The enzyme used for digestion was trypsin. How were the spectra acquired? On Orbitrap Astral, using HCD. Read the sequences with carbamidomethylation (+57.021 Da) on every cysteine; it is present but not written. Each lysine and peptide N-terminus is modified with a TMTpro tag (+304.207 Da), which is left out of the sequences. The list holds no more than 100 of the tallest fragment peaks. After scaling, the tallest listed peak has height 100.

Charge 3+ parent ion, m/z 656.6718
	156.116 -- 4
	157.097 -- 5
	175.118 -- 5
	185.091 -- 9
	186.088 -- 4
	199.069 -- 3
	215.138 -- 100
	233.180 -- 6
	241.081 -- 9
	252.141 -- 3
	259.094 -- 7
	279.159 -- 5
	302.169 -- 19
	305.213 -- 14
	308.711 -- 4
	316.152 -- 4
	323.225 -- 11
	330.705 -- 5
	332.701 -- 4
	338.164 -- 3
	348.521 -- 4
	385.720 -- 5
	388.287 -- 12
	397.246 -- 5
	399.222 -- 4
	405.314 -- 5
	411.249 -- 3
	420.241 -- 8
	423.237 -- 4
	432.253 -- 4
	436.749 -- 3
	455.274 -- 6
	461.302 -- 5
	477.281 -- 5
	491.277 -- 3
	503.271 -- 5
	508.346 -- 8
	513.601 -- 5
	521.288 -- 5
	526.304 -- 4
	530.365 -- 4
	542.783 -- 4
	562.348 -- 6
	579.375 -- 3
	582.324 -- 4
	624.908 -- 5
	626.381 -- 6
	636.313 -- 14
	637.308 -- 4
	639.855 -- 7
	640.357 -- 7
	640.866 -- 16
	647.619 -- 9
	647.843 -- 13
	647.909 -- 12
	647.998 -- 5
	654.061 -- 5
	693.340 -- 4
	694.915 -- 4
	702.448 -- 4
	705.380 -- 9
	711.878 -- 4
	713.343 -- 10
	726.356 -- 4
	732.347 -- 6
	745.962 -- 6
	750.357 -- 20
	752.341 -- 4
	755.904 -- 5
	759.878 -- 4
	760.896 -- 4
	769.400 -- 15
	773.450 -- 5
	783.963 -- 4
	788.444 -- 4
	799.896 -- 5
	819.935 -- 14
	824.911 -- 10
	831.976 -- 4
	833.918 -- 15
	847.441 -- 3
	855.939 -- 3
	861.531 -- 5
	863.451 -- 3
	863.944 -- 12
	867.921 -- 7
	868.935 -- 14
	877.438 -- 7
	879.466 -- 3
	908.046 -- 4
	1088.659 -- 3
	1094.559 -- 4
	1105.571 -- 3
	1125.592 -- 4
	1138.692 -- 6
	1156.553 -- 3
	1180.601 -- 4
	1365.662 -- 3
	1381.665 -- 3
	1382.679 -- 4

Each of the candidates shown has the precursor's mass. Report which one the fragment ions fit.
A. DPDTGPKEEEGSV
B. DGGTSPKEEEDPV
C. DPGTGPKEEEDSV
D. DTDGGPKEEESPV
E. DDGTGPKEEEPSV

D - DTDGGPKEEESPV. Tally of matched b and y ions: 2 for A, 4 for B, 2 for C, 11 for D and 7 for E.

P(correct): 99%
Annotated peaks:
215.138 → y(2)
302.169 → y(3)
305.213 → whole tag
420.241 → b(1)
503.271 → b(2)-H2O
521.288 → b(2)
636.313 → b(3)
640.357 → b(7)^2
693.340 → b(4)
732.347 → b(5)-H2O
750.357 → b(5)
760.896 → b(9)-NH3^2
769.400 → b(9)^2
788.444 → PKEE internal
824.911 → b(10)-H2O^2
833.918 → b(10)^2
877.438 → b(11)^2